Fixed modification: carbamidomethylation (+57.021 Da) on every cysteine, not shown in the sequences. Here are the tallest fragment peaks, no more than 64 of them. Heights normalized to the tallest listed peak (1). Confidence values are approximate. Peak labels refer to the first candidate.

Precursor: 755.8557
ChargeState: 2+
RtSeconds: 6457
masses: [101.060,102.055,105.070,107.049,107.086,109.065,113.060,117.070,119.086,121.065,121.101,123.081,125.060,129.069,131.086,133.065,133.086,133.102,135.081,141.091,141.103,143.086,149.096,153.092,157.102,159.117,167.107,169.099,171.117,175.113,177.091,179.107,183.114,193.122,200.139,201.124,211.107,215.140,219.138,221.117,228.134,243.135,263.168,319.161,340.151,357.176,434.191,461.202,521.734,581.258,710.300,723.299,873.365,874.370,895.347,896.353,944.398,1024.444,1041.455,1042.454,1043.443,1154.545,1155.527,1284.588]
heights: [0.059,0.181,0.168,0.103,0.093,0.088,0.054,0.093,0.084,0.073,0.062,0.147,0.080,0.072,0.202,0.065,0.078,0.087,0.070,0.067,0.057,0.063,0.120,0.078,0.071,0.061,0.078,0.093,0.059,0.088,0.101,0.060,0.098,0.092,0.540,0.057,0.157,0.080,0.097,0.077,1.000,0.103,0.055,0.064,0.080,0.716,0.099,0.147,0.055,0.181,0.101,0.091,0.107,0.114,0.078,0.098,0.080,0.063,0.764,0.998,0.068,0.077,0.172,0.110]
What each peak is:
319.161 y3+ +GDK
434.191 y4+ +D
581.258 y5+ +F
710.300 y6+ +E
873.365 y7+ +Y
944.398 y8+ +A
1041.455 y9+ +P
1154.545 y10+ +I
228.134 b2+ +NL
357.176 b3+ +E
211.107 b2-NH3+
340.151 b3-NH3+
200.139 a2+
141.103 int PA-CO
169.099 int PA
215.140 int LE-CO
243.135 int LE
461.202 int PAYE
723.299 int PAYEFD
102.055 immonium E
874.370 y7+ M+1
1042.454 y9+ M+1
Sequence: NLEIPAYEFDGDK
Certainty: confident
Mods: none
Chemical formula: C68H99N15O24
Monoisotopic mass: 1509.6987 Da
Precursor error: -1.3 ppm
Intensity explained: 62%
Termini: one end was not made by the enzyme
Stretches of unproven order: N1-L2, G11-K13

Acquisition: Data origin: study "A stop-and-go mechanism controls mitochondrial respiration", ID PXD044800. The analysed material came from Saccharomyces cerevisiae. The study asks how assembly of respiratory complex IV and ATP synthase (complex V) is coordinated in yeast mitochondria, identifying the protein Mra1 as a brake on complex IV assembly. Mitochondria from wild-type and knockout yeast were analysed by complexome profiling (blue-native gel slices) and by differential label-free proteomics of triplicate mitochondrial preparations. Conditions of this sample: material: mitochondria. Digestion of the proteins employed trypsin. The peptides were measured on Orbitrap Exploris 480.